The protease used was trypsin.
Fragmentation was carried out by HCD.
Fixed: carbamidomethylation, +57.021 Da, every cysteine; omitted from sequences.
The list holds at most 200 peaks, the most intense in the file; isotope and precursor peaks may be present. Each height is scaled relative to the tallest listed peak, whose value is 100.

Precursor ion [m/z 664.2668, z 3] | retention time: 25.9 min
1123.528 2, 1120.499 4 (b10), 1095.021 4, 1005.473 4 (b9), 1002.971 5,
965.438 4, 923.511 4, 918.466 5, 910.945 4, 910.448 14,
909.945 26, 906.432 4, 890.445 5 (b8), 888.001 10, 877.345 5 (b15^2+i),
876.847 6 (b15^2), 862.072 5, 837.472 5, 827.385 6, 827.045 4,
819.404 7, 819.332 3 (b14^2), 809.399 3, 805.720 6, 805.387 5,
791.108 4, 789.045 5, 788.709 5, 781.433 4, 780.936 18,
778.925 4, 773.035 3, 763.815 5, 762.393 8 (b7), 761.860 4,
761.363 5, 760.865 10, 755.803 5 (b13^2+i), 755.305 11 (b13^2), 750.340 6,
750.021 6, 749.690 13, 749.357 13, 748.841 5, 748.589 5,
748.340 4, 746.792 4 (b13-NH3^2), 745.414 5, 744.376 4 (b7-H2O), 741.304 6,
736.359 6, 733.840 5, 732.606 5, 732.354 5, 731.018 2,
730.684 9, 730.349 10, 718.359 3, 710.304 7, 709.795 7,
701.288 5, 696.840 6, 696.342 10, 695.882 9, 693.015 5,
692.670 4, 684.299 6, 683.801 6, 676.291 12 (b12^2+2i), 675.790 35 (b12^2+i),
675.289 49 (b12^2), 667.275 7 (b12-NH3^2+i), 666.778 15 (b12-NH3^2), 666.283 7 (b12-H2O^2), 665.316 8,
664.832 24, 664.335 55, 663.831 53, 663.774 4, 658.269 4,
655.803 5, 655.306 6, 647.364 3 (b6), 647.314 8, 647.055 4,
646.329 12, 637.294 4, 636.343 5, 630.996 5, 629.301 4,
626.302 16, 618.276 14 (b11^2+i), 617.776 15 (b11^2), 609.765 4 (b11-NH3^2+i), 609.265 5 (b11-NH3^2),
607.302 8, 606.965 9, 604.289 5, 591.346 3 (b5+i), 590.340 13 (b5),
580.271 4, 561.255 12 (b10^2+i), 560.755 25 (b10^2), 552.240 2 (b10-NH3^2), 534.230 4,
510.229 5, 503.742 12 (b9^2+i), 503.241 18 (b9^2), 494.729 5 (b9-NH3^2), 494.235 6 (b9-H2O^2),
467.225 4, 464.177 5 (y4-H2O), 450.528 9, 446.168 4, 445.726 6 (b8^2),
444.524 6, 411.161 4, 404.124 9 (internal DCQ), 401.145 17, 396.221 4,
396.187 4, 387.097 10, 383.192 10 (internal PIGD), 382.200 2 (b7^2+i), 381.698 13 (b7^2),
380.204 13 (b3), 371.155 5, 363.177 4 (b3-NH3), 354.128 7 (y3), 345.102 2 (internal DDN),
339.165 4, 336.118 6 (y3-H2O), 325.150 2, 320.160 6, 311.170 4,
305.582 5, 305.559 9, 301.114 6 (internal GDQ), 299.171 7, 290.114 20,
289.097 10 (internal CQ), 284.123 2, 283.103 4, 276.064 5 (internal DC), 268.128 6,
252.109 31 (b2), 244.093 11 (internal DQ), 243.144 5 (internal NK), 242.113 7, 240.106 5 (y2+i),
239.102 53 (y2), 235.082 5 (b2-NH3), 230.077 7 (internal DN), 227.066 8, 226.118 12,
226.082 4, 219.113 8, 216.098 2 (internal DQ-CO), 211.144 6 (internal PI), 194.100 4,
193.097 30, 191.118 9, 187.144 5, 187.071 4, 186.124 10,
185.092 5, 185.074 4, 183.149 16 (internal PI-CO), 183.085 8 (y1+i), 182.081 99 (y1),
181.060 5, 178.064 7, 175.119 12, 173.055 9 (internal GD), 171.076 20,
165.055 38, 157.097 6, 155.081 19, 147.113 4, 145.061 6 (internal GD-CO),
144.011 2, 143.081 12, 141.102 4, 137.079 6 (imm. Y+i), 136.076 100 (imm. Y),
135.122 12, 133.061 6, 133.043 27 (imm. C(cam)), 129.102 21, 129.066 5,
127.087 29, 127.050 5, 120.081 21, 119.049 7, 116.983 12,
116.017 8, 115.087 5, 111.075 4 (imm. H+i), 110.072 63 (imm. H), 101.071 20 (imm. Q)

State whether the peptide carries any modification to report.
None.

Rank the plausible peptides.
HNKPIGDQDDNDCQDGY [confident]

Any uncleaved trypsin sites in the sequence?
Zero.